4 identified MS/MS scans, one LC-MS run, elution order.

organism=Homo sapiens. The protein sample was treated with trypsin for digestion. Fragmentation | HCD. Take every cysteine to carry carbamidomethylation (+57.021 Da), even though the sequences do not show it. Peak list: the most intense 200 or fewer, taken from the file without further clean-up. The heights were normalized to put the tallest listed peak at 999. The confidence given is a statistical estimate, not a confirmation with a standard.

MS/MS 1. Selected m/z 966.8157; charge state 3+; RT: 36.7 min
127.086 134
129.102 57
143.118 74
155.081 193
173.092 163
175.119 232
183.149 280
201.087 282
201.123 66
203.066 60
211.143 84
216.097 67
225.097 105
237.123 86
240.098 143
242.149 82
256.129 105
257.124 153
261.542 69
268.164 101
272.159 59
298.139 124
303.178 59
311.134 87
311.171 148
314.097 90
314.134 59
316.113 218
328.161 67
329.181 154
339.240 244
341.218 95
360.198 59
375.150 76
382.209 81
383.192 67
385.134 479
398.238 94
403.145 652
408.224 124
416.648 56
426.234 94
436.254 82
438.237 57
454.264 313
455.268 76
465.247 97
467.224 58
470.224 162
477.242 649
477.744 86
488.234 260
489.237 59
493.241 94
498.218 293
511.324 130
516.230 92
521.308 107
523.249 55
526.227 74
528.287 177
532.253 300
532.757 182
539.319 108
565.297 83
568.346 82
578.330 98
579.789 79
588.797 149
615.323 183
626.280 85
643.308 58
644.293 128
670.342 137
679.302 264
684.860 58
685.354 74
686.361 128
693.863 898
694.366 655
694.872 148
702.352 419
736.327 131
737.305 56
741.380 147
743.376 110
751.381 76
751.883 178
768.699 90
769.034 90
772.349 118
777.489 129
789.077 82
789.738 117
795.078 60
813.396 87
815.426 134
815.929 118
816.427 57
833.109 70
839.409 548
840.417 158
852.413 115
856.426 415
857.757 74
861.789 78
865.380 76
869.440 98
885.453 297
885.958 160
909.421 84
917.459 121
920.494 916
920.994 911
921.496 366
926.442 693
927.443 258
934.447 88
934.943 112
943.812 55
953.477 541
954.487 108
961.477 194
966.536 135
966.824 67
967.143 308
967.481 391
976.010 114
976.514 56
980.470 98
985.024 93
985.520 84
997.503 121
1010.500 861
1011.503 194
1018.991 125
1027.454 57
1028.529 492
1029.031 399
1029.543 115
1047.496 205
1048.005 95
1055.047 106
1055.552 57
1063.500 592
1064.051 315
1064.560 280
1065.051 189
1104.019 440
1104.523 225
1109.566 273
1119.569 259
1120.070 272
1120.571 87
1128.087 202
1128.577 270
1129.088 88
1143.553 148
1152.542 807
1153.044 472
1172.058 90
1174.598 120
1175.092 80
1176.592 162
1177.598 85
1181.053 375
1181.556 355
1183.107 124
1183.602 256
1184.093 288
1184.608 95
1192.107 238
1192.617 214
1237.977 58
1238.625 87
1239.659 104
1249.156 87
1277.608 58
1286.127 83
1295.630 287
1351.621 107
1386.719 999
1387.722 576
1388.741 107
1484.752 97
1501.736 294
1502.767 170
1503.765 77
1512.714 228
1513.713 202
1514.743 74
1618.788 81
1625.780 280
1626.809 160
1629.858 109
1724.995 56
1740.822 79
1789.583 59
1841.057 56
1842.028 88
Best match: AEDSIQQASEPLKDPLLHSHSSPAGQR (prob. 99%)
Chemical formula: C122H196N38O44
Monoisotopic mass: 2897.4268 Da
Protein: Xin actin-binding repeat-containing protein 1 (XIRP1, Q702N8)
Location: 1276-1302
Organism: Homo sapiens
Observed mass: 2897.425 Da
Fragment ions:
1386.719  y13
920.494  y17^2
920.994  y17^2 M+1
693.863  y13^2
926.442  y9
694.366  y13^2 M+1
403.145  b4
1063.500  y10
1387.722  y13 M+1
839.409  y8
1028.529  y19^2
385.134  b4-H2O
702.352  y7
1029.031  y19^2 M+1
921.496  y17^2 M+2
1064.051  y20^2
454.264  int PLKD
532.253  y10^2
1501.736  y14
498.218  b5-H2O
201.087  b2
183.149  int PL-CO
1064.560  y20^2 M+1
1120.070  y21-NH3^2 M+1
488.234  a5
1119.569  y21-NH3^2
927.443  y9 M+1
1183.602  y22-NH3^2
339.240  int PLK
1192.107  y22^2
175.119  y1
1512.714  b14
316.113  b3
1192.617  y22^2 M+1
1128.087  y21^2
1513.713  b14 M+1
615.323  y6
532.757  y10^2 M+1
528.287  y5
173.092  a2
1176.592  y11
840.417  y8 M+1
329.181  int SIQ
257.124  int QQ
588.797  y11^2
311.171  int SIQ-H2O
694.872  y13^2 M+2
815.426  y15^2
644.293  b6
1183.107  y22-H2O^2
772.349  b7
815.929  y15^2 M+1
976.010  y18-H2O^2
1629.858  y15
1055.047  y20-H2O^2
256.129  int SPA
225.097  int HS
985.024  y18^2
516.230  b5
1120.571  y21-NH3^2 M+2
1177.598  y11 M+1
626.280  b6-H2O
985.520  y18^2 M+1
909.421  y9-NH3
211.143  int PL
242.149  int IQ
579.789  y11-H2O^2
455.268  int PLKD M+1
751.381  y14^2
375.150  a4
685.354  y13-NH3^2
328.161  int QQA
201.123  int SI
203.066  int DS
314.134  int SEP
303.178  y2
360.198  y3
489.237  a5 M+1
684.860  y13-H2O^2
1055.552  y20-H2O^2 M+1
816.427  y15^2 M+2
976.514  y18-H2O^2 M+1
523.249  y10-H2O^2

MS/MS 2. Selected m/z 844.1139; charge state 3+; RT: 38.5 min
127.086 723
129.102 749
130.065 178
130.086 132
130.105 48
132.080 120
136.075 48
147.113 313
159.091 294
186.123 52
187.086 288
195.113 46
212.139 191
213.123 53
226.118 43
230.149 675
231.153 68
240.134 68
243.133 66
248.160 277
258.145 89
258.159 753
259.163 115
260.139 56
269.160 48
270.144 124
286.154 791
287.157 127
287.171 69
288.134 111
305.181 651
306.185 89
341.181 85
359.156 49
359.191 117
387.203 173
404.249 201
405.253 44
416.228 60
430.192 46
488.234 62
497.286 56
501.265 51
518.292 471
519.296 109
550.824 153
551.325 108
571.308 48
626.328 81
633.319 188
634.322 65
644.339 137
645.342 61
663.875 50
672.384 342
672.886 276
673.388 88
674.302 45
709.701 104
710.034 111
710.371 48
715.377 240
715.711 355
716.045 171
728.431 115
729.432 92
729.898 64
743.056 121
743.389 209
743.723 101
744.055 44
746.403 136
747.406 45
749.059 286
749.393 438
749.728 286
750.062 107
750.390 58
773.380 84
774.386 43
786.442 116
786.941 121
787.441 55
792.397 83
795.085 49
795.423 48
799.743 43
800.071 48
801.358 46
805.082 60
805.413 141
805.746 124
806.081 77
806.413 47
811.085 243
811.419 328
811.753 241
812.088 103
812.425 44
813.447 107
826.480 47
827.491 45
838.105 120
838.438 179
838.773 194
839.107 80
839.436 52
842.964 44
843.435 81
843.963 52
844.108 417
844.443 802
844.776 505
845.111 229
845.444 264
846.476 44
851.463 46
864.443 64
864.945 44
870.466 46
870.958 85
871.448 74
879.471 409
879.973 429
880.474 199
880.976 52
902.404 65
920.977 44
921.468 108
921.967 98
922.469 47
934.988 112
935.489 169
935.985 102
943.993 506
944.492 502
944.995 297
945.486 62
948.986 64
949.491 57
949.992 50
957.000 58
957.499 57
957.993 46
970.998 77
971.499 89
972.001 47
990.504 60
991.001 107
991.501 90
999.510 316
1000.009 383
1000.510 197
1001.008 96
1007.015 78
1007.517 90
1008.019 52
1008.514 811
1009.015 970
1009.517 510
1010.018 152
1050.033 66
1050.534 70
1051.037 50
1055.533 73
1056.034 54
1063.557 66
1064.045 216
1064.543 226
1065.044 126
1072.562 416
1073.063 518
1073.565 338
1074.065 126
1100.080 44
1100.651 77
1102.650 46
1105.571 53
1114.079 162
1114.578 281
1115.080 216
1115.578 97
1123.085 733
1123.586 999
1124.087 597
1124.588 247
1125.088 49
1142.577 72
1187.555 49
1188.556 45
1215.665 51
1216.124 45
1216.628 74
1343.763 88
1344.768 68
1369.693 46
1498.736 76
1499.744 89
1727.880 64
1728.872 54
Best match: VWTKEEGELDKDRVVIDNVGTK (prob. 99%)
Chemical formula: C110H180N30O38
Monoisotopic mass: 2529.3075 Da
Protein: Titin (TTN, Q8WZ42)
Location: 16064-16085
Organism: Homo sapiens
Observed mass: 2529.320 Da
Fragment ions:
1123.586  y20^2 M+1
1009.015  y18^2 M+1
1008.514  y18^2
844.443  precursor^3 M+1
286.154  b2
258.159  a2
129.102  y1-H2O
1123.085  y20^2
230.149  y2-H2O
305.181  y3
1124.087  y20^2 M+2
1073.063  y19^2 M+1
1009.517  y18^2 M+2
943.993  y17^2
844.776  precursor^3 M+2
944.492  y17^2 M+1
518.292  y5
749.393  y20^3 M+1
879.973  y16^2 M+1
844.108  precursor^3
1072.562  y19^2
879.471  y16^2
1000.009  y18-H2O^2 M+1
715.711  y19^3 M+1
672.384  y12^2
1073.565  y19^2 M+2
811.419  y21^3 M+1
999.510  y18-H2O^2
147.113  y1
944.995  y17^2 M+2
159.091  imm W
749.059  y20^3
749.728  y20^3 M+2
1114.578  y20-NH3^2
248.160  y2
672.886  y12^2 M+1
1124.588  y20^2 M+3
811.085  y21^3
811.753  y21^3 M+2
715.377  y19^3
845.111  precursor^3 M+3
1064.543  b18^2 M+1
1064.045  b18^2
1115.080  y20-NH3^2 M+1
404.249  y4
880.474  y16^2 M+2
1000.510  y18-H2O^2 M+2
838.773  precursor-H2O^3 M+2
633.319  y6
838.438  precursor-H2O^3 M+1
387.203  b3
716.045  y19^3 M+2
935.489  y17-H2O^2 M+1
1114.079  y20-H2O^2
550.824  y10^2
1010.018  y18^2 M+3
644.339  b5
746.403  y7
130.086  y1-NH3
287.157  b2 M+1
1074.065  y19^2 M+3
1065.044  b18^2 M+2
786.941  y14^2 M+1
838.105  precursor-H2O^3
359.191  int TKE
786.442  y14^2
259.163  a2 M+1
934.988  y17-H2O^2
288.134  int WT
519.296  y5 M+1
551.325  y10^2 M+1
750.062  y20^3 M+3
812.088  y21^3 M+3
935.985  y17-H2O^2 M+2
1115.578  y20-NH3^2 M+2
1001.008  y18-H2O^2 M+3
1007.517  b17^2 M+1
306.185  y3 M+1
258.145  int KE
673.388  y12^2 M+2
1343.763  y12
870.958  y16-NH3^2
341.181  int TKE-H2O
773.380  b6
626.328  b5-H2O
839.107  precursor-H2O^3 M+3
1007.015  b17^2
1216.628  y21^2 M+1
1055.533  b18-NH3^2
287.171  y3-H2O
1344.768  y12 M+1
240.134  int KE-H2O
231.153  y2-H2O M+1
243.133  int EL
1063.557  y19-H2O^2
634.322  y6 M+1
729.898  y13^2
488.234  int TKEE
645.342  b5 M+1
416.228  int WTK
497.286  b4-H2O
260.139  int WT-CO
787.441  y14^2 M+2
1056.034  b18-NH3^2 M+1
1008.019  b17^2 M+2
880.976  y16^2 M+3
1215.665  y11
501.265  y5-NH3
663.875  y12-NH3^2
1187.555  b10
359.156  int DKD
130.105  y1-H2O M+1
870.466  y16-H2O^2
1188.556  b10 M+1
1216.124  y21^2
747.406  y7 M+1
405.253  y4 M+1
774.386  b6 M+1

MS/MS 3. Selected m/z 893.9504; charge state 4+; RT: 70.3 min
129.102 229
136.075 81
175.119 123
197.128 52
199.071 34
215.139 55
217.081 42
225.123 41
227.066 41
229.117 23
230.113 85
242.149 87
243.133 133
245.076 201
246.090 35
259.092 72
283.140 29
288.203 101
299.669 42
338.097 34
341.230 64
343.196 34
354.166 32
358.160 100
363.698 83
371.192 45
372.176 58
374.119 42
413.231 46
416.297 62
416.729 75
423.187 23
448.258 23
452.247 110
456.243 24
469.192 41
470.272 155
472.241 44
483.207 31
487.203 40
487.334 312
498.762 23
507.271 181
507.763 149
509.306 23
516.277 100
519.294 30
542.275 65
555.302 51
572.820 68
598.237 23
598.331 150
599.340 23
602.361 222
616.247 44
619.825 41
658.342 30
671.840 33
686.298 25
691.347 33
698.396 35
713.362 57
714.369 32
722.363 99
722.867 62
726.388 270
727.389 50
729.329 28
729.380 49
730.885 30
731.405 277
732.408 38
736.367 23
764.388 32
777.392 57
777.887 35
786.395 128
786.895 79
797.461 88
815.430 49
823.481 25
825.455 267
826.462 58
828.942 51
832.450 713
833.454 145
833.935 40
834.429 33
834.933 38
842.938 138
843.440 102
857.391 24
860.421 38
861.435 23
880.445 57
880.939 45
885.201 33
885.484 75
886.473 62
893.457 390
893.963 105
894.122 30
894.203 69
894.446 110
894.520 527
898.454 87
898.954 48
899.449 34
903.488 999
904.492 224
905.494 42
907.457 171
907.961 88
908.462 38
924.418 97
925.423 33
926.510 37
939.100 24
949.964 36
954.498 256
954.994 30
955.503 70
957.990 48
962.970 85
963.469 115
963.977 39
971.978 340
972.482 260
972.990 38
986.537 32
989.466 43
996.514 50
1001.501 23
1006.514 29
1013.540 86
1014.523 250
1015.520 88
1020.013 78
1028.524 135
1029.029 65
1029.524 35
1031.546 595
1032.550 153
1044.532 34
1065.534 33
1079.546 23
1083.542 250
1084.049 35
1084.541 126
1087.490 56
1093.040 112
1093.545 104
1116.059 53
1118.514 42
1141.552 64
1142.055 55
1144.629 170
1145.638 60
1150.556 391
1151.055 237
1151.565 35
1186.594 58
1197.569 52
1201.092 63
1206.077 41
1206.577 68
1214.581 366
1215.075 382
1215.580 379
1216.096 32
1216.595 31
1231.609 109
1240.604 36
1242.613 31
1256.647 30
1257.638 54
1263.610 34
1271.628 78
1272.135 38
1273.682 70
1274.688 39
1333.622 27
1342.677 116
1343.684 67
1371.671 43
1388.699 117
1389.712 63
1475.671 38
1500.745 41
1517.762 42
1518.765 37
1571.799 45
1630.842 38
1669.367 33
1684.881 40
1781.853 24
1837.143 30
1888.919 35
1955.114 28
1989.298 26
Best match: RALEQQVEEMKTQLEELEDELQATEDAKLR (prob. 99%)
Chemical formula: C149H250N42O57S
Monoisotopic mass: 3571.7676 Da
Protein: Myosin-9 (MYH9, P35579)
Location: 1528-1557
Organism: Homo sapiens
Observed mass: 3571.772 Da
Fragment ions:
903.488  y8
832.450  y7
1031.546  y9
1150.556  b19^2
1215.580  b10 M+1
1214.581  b10
971.978  b16^2
487.334  y4
731.405  y6
726.388  b6
825.455  b7
972.482  b16^2 M+1
954.498  b8
1083.542  b9
1014.523  y9-NH3
1151.055  b19^2 M+1
904.492  y8 M+1
602.361  y5
245.076  int ED
507.271  y9-H2O^2
907.457  b15^2
1144.629  y10
470.272  b4
1032.550  y9 M+1
598.331  b5
507.763  y9-NH3^2
833.454  y7 M+1
842.938  b14^2
1028.524  b17^2
243.133  int LE
786.395  b13^2
1084.541  b9 M+1
175.119  y1
1388.699  y12
1342.677  b11
963.469  b16-NH3^2
1093.040  b18^2
452.247  y8^2
1093.545  b18^2 M+1
843.440  b14^2 M+1
288.203  y2
358.160  int VEE
516.277  y9^2
722.363  b12^2
797.461  a7
1015.520  y9-NH3 M+1
907.961  b15^2 M+1
242.149  int QL
898.454  b15-H2O^2
1013.540  y9-H2O
962.970  b16-H2O^2
230.113  int TQ
363.698  b6^2
786.895  b13^2 M+1
1271.628  b21^2
1020.013  b17-NH3^2
885.484  y8-H2O
416.729  y7^2
259.092  int EE
1273.682  y11
955.503  b8 M+1
572.820  y10^2
1206.577  b20-H2O^2 M+1
1343.684  b11 M+1
542.275  b9^2
1029.029  b17^2 M+1
1141.552  b19-H2O^2
341.230  b3
1389.712  y12 M+1
722.867  b12^2 M+1
416.297  y3
1145.638  y10 M+1
1186.594  a10
372.176  int LEE
826.462  b7 M+1
713.362  b12-H2O^2
777.392  b13-H2O^2
880.445  y15^2
1142.055  b19-H2O^2 M+1
215.139  int LE-CO
1116.059  y19^2
727.389  b6 M+1
815.430  y7-NH3
898.954  b15-H2O^2 M+1
413.231  b7^2
880.939  y15^2 M+1
371.192  int LEQ
472.241  int TQLE
1371.671  y12-NH3
217.081  int ED-CO
299.669  b5^2
374.119  int EDE
905.494  y8 M+2
225.123  int LE-H2O
227.066  int ED-H2O
1206.077  b20-H2O^2
1684.881  b14
487.203  int ELED
833.935  b14-H2O^2
963.977  b16-NH3^2 M+1
1274.688  y11 M+1
908.462  b15^2 M+2
972.990  b16^2 M+2
732.408  y6 M+1
1272.135  b21^2 M+1
834.933  b14-H2O^2 M+2
926.510  a8
1151.565  b19^2 M+2
698.396  a6
777.887  b13-H2O^2 M+1
1888.919  y16
1029.524  b17^2 M+2
899.449  b15-H2O^2 M+2
343.196  int TQL
671.840  b11^2
1065.534  y18^2
834.429  b14-H2O^2 M+1
354.166  int LEE-H2O
1256.647  y11-NH3
599.340  b5 M+1
229.117  int VE
1001.501  y17^2

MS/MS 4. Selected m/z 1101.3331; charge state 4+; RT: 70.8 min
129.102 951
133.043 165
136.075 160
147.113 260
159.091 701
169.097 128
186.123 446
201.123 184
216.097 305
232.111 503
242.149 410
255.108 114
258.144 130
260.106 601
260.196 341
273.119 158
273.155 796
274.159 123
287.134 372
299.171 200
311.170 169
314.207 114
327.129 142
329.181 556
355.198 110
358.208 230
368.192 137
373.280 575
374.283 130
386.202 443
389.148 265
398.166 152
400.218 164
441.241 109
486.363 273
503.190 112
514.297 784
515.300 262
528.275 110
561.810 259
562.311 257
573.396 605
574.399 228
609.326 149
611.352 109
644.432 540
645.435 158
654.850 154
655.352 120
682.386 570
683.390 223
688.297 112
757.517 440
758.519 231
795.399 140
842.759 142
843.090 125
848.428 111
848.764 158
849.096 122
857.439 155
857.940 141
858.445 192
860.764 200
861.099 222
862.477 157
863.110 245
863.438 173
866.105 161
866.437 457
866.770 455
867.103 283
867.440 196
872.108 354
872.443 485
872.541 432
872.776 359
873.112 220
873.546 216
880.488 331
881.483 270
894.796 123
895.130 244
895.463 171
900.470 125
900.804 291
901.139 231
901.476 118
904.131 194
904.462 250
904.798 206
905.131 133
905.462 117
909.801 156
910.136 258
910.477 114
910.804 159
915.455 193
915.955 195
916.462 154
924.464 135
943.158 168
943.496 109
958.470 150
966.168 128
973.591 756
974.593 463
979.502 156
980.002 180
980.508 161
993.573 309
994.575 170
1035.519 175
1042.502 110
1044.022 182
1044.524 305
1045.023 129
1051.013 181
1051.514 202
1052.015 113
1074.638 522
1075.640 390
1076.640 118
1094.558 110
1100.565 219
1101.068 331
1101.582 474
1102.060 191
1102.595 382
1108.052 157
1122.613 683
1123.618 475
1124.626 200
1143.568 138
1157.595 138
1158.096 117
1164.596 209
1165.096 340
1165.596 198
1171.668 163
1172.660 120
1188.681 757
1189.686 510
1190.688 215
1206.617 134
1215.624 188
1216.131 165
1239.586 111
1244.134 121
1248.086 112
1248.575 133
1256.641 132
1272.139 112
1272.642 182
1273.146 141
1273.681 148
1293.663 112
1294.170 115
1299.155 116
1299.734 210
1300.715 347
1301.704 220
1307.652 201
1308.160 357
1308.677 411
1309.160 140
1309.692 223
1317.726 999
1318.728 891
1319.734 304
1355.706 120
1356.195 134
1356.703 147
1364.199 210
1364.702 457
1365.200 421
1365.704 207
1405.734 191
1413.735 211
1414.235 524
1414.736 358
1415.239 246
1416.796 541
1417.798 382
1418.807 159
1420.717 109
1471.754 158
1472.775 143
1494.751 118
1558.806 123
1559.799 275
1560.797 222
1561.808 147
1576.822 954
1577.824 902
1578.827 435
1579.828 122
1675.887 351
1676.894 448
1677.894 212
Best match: AGISGKPAPTIEWYKDDKELQTNALVCVENTTDLASILIK (prob. 99%)
Chemical formula: C195H317N49O64S
Monoisotopic mass: 4401.2778 Da
Protein: Titin (TTN, Q8WZ42)
Location: 27821-27860
Organism: Homo sapiens
Observed mass: 4401.303 Da
Fragment ions:
1317.726  y12
1576.822  y14
129.102  y1-H2O
1577.824  y14 M+1
1318.728  y12 M+1
273.155  int SGK
514.297  b6
1188.681  y11
973.591  y9
159.091  imm W
1122.613  b12
573.396  y5
260.106  int VC
373.280  y3
682.386  b8
329.181  b4
1416.796  y13
644.432  y6
1414.235  b26^2 M+1
1074.638  y10
1189.686  y11 M+1
232.111  int VC-CO
872.443  b24^3 M+1
1123.618  b12 M+1
974.593  y9 M+1
1364.702  b25^2 M+1
1676.894  y15 M+1
186.123  int GK
386.202  b5
757.517  y7
1578.827  y14 M+2
872.541  y8
1365.200  b25^2 M+2
242.149  b3
1075.640  y10 M+1
1417.798  y13 M+1
287.134  int TNA
872.776  b24^3 M+2
1414.736  b26^2 M+2
1308.160  b24^2 M+1
872.108  b24^3
1675.887  y15
260.196  y2
1165.096  b21^2 M+1
880.488  b10
993.573  b11
1044.524  b19^2 M+1
216.097  int TN
1319.734  y12 M+2
1559.799  y14-NH3
486.363  y4
389.148  int CVE
515.300  b6 M+1
147.113  y1
561.810  b12^2
910.136  b25^3 M+1
562.311  b12^2 M+1
1415.239  b26^2 M+3
758.519  y7 M+1
358.208  a5
574.399  y5 M+1
683.390  b8 M+1
1560.797  y14-NH3 M+1
873.112  b24^3 M+3
873.546  y8 M+1
1190.688  y11 M+2
1677.894  y15 M+2
1413.735  b26^2
1364.199  b25^2
1164.596  b21^2
1365.704  b25^2 M+3
1307.652  b24^2
299.171  int NAL
1124.626  b12 M+2
1165.596  b21^2 M+2
915.955  b17^2 M+1
915.455  b17^2
201.123  int IS
1272.642  b23^2 M+1
1044.022  b19^2
980.002  b18^2 M+1
1035.519  b19-NH3^2
994.575  b11 M+1
311.170  b4-H2O
133.043  imm C(cam)
400.218  int TNAL
980.508  b18^2 M+2
136.075  imm Y
910.804  b25^3 M+3
1418.807  y13 M+2
645.435  y6 M+1
848.764  b23^3 M+1
1471.754  b14
862.477  b10-H2O
909.801  b25^3
979.502  b18^2
654.850  b13^2
916.462  b17^2 M+2
609.326  int PAPTIE
1561.808  y14-NH3 M+2
1273.146  b23^2 M+2
368.192  b5-H2O
258.144  int KE
374.283  y3 M+1
1045.023  b19^2 M+2
169.097  int PA
274.159  int SGK M+1
1558.806  y14-H2O
1579.828  y14 M+3
849.096  b23^3 M+2
655.352  b13^2 M+1
1076.640  y10 M+2
1299.155  b24-NH3^2
314.207  y6-NH3^2
910.477  b25^3 M+2
503.190  int CVEN
1272.139  b23^2
848.428  b23^3
611.352  b7